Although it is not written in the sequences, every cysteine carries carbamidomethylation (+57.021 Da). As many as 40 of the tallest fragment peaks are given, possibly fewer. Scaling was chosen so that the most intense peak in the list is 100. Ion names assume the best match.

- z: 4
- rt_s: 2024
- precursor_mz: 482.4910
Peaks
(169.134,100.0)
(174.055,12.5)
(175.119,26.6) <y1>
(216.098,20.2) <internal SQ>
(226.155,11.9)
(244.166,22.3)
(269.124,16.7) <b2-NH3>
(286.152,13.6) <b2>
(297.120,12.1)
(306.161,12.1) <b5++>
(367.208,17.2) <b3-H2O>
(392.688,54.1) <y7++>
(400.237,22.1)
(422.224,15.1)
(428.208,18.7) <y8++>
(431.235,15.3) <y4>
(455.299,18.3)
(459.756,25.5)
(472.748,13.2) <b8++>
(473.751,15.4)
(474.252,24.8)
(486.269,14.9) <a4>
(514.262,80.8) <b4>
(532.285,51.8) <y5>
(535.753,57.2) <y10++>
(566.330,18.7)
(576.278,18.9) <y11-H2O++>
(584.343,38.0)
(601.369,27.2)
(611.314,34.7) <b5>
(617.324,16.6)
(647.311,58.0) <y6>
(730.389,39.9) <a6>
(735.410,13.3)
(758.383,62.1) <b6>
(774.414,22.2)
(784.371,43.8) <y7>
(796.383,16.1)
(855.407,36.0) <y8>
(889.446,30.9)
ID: ERVEPFVSQAHDTAGQR
Conf.: 99%
Molecular formula: C81H127N27O28
Calculated monoisotopic mass: 1925.9344 Da
Precursor error: +0.3 ppm
Intensity explained: 60%
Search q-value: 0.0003
Protein's organism: Salmo salar
Observed mass: 1925.935 Da
Stretches of unproven order: E1-R2, V3-E4, A14-Q16

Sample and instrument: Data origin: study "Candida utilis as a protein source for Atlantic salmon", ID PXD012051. This sample is of Salmo salar origin. The sample: material: blood plasma. Enzymatic digestion was performed using trypsin. Data were collected on Q Exactive.